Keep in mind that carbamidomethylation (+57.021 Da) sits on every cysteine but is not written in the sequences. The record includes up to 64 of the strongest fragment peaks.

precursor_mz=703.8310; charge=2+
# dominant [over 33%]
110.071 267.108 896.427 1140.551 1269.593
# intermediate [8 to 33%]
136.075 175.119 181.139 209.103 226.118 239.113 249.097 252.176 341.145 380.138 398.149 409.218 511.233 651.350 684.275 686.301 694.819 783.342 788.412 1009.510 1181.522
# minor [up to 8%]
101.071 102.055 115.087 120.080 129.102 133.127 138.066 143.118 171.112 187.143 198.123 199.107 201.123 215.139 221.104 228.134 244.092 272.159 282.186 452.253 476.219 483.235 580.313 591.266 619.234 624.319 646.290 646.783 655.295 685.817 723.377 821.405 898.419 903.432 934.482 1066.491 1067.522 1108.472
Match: HEMILVCDAYR (prob. 99%)
Formula: C60H95N17O18S2 | Monoisotopic mass: 1405.6482 Da | Precursor error: -0.6 ppm | Source protein: Coatomer subunit beta (COPB1, P53618) | Neutral mass: 1405.647 Da | Stretches of unproven order: C7-D8, A9-Y10
What each peak is: imm(E) (102.06), imm(H) (110.07), imm(Y) (136.08), y1 (175.12), a2 (239.11), b2-H2O (249.10), b2 (267.11), b3-H2O (380.14), b3 (398.15), y3 (409.22), a4 (483.24), b4 (511.23), b5 (624.32), y5 (684.28), parent-H2O++ (694.82), b6 (723.38), y6 (783.34), y7 (896.43), y8 (1009.51), y9 (1140.55), y10 (1269.59)

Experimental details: The biological source of the sample is Homo sapiens. Sample details: strain: HCA2-hTert; material: primary fibroblasts; genotype: ATG5 knockout; treatment: heavy SILAC labeling (13C6 Arg, 13C6 Lys); time: 4 days of labeling; medium: SILAC MEM with 15% dialyzed FBS; setting: confluent quiescent culture; fraction: 3. How were the ions fragmented? By HCD.